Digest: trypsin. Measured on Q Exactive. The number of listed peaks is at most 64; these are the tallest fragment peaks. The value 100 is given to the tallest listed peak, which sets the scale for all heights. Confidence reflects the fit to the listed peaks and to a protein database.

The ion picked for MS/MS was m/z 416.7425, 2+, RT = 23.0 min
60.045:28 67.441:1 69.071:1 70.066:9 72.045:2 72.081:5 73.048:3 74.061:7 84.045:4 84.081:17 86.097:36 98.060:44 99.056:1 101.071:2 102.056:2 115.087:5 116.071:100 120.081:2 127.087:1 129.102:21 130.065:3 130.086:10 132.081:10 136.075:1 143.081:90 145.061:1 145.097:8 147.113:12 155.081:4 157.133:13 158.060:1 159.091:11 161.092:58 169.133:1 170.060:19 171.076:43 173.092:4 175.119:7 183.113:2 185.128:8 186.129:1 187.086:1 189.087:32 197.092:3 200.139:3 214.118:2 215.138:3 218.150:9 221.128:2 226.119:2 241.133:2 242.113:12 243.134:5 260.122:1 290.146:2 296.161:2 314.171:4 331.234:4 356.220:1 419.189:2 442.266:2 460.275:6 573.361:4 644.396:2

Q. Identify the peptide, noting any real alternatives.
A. STAIELAK (secure, 99%)

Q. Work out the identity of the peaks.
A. 161.092 a2; 171.076 b2-H2O; 86.097 imm(L/I); 189.087 b2; 60.045 a1; 129.102 y1-H2O; 84.081 imm(K-NH3); 242.113 b3-H2O; 147.113 y1; 130.086 y1-NH3; 218.150 y2; 74.061 imm(T); 460.275 y4; 314.171 internal AIE; 331.234 y3; 573.361 y5; 84.045 imm(E-H2O); 200.139 y2-H2O; 442.266 y4-H2O; 102.056 imm(E); 644.396 y6; 296.161 internal AIE-H2O; 260.122 b3; 356.220 internal IEL

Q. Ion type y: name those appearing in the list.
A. y1, y2, y3, y4, y5 and y6.

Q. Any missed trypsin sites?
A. It has none.